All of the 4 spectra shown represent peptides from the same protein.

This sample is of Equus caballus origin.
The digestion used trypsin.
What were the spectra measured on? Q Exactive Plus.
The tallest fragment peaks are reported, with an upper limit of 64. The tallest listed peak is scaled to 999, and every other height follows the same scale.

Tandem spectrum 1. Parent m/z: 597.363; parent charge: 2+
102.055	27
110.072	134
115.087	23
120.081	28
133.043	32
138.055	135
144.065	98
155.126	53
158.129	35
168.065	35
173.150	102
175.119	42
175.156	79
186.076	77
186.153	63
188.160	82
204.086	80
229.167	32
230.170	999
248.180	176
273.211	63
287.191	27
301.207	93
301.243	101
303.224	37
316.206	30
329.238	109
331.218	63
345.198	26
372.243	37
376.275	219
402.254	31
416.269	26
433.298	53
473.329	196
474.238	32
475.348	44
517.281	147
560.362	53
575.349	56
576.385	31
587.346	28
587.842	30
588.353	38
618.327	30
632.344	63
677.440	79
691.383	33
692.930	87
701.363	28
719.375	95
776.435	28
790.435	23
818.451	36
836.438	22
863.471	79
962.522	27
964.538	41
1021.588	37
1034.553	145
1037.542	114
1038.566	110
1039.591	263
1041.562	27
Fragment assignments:
mz,ion
230.170,cleaved tag
376.275,y1
517.281,b3
719.375,b5
677.440,y4
331.218,b1
475.348,y2
588.353,prec-H2O^2+
303.224,a1
818.451,b6
691.383,a5
576.385,y3
402.254,b2
618.327,b4
701.363,b5-H2O
Interpretation: [TMT6plex]-TADTTVK[TMT6plex]
Assignment confidence: 99%

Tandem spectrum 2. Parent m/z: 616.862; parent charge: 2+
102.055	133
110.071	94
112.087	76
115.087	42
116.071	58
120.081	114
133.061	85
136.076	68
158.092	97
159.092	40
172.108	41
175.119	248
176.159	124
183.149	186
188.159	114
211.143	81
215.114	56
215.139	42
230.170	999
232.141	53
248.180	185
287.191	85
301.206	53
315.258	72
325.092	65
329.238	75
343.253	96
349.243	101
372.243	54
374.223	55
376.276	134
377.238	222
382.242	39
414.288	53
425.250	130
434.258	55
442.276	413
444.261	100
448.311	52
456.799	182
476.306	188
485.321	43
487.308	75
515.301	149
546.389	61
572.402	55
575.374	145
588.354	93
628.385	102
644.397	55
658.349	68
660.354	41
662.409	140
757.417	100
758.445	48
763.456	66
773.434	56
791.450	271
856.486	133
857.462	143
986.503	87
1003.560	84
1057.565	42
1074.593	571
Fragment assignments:
mz,ion
230.170,cleaved tag
442.276,y4
791.450,b5
175.119,y1
377.238,b1
476.306,b2
575.374,b3
662.409,b4
856.486,y8
102.055,imm(E)
425.250,y4-NH3
120.081,imm(F)
349.243,a1
757.417,y7
158.092,y1-NH3
112.087,imm(R-NH3)
658.349,y6
763.456,a5
773.434,b5-H2O
215.114,y2-NH3
644.397,b4-H2O
232.141,y2
448.311,a2
Interpretation: [TMT6plex]-FVVSEPLGR
Assignment confidence: 99%

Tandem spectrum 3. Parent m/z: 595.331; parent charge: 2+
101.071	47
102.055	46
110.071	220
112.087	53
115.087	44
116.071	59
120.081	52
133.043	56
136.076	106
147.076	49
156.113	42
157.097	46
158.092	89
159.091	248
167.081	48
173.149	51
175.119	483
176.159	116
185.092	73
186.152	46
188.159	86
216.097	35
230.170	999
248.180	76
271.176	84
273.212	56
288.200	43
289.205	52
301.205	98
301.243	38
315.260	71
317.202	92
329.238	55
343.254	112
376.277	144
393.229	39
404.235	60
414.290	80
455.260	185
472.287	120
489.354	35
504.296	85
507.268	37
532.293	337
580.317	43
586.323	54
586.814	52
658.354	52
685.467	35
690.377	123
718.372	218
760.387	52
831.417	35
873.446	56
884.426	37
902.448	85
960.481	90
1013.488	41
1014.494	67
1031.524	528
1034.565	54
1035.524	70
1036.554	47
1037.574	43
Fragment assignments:
mz,ion
230.170,cleaved tag
175.119,y1
532.293,b3
159.091,imm(W)
718.372,b4
455.260,y4-NH3
690.377,a4
472.287,y4
317.202,b1
158.092,y1-NH3
504.296,a3
902.448,b6
271.176,y2-NH3
404.235,b2
873.446,y7
586.323,prec-H2O^2+
112.087,imm(R-NH3)
289.205,a1
586.814,prec-NH3^2+
101.071,imm(Q)
288.200,y2
Interpretation: [TMT6plex]-SSQWPSIR
Assignment confidence: 99%

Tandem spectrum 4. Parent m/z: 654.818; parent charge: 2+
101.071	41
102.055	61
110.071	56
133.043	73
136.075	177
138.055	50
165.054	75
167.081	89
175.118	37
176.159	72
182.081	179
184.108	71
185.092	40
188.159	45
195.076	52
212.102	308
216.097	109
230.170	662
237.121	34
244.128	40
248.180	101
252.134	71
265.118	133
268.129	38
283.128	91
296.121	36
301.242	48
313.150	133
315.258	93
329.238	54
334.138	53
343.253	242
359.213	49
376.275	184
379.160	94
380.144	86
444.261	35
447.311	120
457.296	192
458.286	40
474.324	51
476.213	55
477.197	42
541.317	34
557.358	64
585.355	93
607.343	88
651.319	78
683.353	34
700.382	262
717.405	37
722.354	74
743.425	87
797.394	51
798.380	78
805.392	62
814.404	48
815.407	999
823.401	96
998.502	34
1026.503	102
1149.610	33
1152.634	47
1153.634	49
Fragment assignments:
mz,ion
815.407,b5
230.170,cleaved tag
212.102,int PN
700.382,b4
343.253,b1
457.296,b2
182.081,y1
136.075,imm(Y)
313.150,int PNT
265.118,y2-H2O
216.097,int NT
1026.503,b7
379.160,y3-H2O
585.355,b3
315.258,a1
283.128,y2
380.144,y3-NH3
798.380,b5-NH3
184.108,int PN-CO
557.358,a3
476.213,y4-H2O
797.394,b5-H2O
477.197,y4-NH3
101.071,imm(Q)
683.353,b4-NH3
998.502,a7
Interpretation: [TMT6plex]-LNQDDPNTY
Assignment confidence: 99%

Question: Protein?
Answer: Deoxyribonuclease-1 (DNASE1, Q4AEE3).

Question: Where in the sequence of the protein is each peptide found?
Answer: LNQDDPNTY (77-85), FVVSEPLGR (87-95), SSQWPSIR (200-207), TADTTVK (221-227).

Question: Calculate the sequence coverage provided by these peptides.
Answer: Out of 282 residues, 33; that is 12%.